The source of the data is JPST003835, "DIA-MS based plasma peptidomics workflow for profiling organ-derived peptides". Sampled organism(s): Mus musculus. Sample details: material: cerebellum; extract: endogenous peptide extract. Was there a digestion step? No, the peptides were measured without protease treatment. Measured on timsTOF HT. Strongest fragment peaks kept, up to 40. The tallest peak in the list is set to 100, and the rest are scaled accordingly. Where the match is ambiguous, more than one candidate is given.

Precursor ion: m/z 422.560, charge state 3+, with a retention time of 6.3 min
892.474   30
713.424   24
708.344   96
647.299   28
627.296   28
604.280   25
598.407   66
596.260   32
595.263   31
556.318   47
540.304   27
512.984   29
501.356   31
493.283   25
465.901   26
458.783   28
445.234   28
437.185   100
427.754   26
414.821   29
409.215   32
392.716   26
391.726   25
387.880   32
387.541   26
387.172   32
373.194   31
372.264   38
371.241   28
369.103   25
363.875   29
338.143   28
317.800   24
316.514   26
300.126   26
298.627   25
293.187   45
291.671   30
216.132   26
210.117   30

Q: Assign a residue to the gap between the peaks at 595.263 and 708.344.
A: The gap equals 113.081 and corresponds to leucine or isoleucine (L/I), which has a residue mass of 113.084.

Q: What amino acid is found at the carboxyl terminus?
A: Histidine, i.e. H.

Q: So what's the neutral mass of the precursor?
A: 1264.658 Da, obtained as 3 × (m/z − 1.00728).

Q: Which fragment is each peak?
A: y3 (300.126) | int. LGTH (409.215) | y4 (437.185) | b5 (445.234) | b6-H2O (540.304) | y6 (595.263) | y7 (708.344) | y9 (892.474)

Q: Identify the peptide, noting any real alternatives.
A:
  SASKAILGTHSGH (0.99)

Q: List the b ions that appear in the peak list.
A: b5.

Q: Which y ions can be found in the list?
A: y3, y4, y6, y7 and y9.

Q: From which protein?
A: Receptor-type tyrosine-protein phosphatase-like N (Ptprn, Q60673), residues 247 to 259.

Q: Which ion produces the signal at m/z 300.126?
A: mz=300.126; ion=y3; description=the last 3 residues (SGH), charge 1+